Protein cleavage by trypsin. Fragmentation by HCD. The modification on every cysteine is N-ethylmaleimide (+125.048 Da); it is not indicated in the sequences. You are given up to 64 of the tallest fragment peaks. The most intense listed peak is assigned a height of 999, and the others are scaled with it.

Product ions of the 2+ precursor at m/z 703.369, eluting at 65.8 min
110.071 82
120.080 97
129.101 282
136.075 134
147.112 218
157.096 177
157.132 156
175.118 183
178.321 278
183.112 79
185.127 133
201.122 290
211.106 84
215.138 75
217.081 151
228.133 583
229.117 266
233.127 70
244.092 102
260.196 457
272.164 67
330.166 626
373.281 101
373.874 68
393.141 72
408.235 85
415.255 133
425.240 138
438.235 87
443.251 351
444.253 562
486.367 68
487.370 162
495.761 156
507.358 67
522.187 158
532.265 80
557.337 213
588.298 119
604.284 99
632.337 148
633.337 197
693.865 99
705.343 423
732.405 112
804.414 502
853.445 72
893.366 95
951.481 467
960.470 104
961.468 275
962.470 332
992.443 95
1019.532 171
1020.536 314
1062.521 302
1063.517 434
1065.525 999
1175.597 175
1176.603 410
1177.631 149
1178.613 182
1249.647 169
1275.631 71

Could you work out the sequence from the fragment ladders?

Precursor at m/z 703.369 and 2+, hence neutral mass 1404.723 Da.

Reading from the C-terminal end, the y series starts at water plus a proton (19.018):
y1 147.112: +128.094 = K
y2 260.196: +113.084 = L/I
y 604.284: +344.088 = an unresolved gap
y 705.343: +101.059 = T
y 804.414: +99.071 = V
y 951.481: +147.067 = F
y 1065.525: +114.044 = N
y 1178.613: +113.088 = L/I
y 1249.647: +71.034 = A
Gap from the last y ion to MH+: 156.08 = possibly R, or G + V (order not shown)

b series, read from the N-terminus, starting from a proton (1.007):
b 157.096: +156.089 = possibly R, or G + V (order not shown)
b 228.133: +71.037 = A

So far the sequence reads [156.089]ALNFVT[344.088]LK, with masses in place of the unread parts. Each L may be isoleucine.

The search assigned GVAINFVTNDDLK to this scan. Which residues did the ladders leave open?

- GV: calculated 156.090, observed 156.089
- NDD: calculated 344.097, observed 344.088
Total: 1404.725 Da calculated, 1404.723 Da from the precursor.

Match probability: 0.99
Assigned peaks: 1065.525 (y9+), 228.133 (b3+), 804.414 (y7+), 951.481 (y8+), 260.196 (y2+), 705.343 (y6+), 129.101 (a2+), 147.112 (y1+), 1178.613 (y10+), 157.096 (b2+), 1249.647 (y11+), 604.284 (y5+), 120.080 (immonium F), 438.235 (b5-NH3+)